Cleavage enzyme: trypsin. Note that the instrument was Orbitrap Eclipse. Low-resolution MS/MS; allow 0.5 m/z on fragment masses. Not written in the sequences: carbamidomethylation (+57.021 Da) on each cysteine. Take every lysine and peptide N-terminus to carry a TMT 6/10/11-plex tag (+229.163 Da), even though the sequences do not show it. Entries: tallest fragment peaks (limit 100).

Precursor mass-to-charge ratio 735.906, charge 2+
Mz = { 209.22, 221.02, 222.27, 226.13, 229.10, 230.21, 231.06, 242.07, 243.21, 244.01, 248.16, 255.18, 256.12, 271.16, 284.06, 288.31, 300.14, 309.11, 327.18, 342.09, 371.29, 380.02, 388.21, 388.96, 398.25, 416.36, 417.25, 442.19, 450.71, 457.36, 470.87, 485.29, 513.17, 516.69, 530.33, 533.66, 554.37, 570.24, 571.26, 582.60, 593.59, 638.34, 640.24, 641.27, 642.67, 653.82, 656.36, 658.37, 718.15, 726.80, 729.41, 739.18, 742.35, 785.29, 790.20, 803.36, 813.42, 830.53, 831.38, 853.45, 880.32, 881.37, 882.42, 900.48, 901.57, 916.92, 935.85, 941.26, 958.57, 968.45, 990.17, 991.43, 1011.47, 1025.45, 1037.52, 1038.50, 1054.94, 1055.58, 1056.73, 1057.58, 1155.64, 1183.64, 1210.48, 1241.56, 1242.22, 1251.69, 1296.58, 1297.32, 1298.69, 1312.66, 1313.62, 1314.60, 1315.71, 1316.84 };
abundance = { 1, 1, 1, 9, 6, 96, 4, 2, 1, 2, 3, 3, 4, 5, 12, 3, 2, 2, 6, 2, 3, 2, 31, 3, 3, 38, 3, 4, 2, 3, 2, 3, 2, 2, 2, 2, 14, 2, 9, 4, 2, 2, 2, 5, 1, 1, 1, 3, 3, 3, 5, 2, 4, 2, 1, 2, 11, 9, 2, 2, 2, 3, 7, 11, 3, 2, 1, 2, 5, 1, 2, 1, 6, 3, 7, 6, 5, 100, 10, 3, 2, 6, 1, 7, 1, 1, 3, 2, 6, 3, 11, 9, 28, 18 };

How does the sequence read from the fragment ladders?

The neutral mass calculated from the precursor m/z 735.906 and charge 2+ is 1469.797 Da.

y ladder from the C-terminus, baseline water + proton = 19.018:
y2 288.31: +269.29 = a gap that may be L/I + R (this step gives no order)
y4 571.26: +282.95 = a gap that may be P + W (this step gives no order)
y5 658.37: +87.11 = S
y6 729.41: +71.04 = A
y7 830.53: +101.12 = T
y8 958.57: +128.04 = Q
y9 1055.58: +97.01 = P
What is left from the last y ion to MH+: 415.22 = W with the terminal +229.16

Reading from the N-terminal end, the b series starts at a proton (1.007):
b1 416.36: +415.35 = W with the terminal +229.16
b? 742.35: +325.99 = perhaps Y + Y
b? 813.42: +71.07 = A
b? 900.48: +87.06 = S
b? 1183.64: +283.16 = a gap that may be P + W (this step gives no order)
b? 1296.58: +112.94 = L/I
From the final b ion to the whole peptide (MH+ minus water): 156.21 = R

What the steps support is WPQTAS[gap 283.16]LR; they leave the rest open. Mass does not tell L from I, so L stands for either.

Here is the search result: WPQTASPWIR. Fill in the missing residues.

The gap of 283.16 is PW, calculated 283.132.
The whole peptide comes to 1469.798 Da, against 1469.797 measured.

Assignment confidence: very high
Assigned peaks: [(271.16, "y2-NH3+"), (288.31, "y2+"), (388.21, "a1+"), (416.36, "b1+"), (417.25, "b1+ 13C"), (457.36, "y3-NH3+"), (485.29, "a2+"), (554.37, "y4-NH3+"), (571.26, "y4+"), (658.37, "y5+"), (729.41, "y6+"), (742.35, "b4+"), (813.42, "b5+"), (830.53, "y7+"), (831.38, "y7+ 13C"), (882.42, "b6-H2O+"), (900.48, "b6+"), (901.57, "b6+ 13C"), (958.57, "y8+"), (1037.52, "y9-H2O+"), (1055.58, "y9+"), (1056.73, "y9+ 13C"), (1155.64, "a8+"), (1183.64, "b8+"), (1296.58, "b9+")]